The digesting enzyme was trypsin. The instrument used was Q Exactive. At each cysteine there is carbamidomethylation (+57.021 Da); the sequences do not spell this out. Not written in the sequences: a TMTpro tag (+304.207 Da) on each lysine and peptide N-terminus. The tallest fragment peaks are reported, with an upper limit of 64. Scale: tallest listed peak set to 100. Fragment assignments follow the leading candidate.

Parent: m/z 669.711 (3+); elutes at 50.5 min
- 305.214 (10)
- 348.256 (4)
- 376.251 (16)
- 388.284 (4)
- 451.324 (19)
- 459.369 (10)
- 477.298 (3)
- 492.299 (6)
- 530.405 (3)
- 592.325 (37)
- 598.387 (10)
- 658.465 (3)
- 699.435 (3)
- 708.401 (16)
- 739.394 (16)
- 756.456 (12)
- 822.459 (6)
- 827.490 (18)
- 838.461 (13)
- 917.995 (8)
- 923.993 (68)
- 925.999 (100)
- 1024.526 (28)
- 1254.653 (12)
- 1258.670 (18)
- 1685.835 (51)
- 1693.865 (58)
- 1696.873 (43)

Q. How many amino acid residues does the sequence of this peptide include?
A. The peptide has 13 residues.

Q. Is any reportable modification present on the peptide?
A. No, nothing to report.

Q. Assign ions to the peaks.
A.
y2 +FK: 598.387
y3 +T: 699.435
y4 +G: 756.456
y5 +A: 827.490
y6++ +R: 492.299
y10++: 708.401
b1 +A: 376.251
b2 +T: 477.298
b3 +D: 592.325
b4 +F: 739.394
b5 +V: 838.461
b7 +AD: 1024.526
a1: 348.256
tag ion: 305.214

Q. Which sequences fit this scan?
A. ATDFVADRAGTFK
Chance of being right: 0.99

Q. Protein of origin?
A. Isocitrate dehydrogenase [NADP], mitochondrial (IDH2, P48735), residues 181 to 193.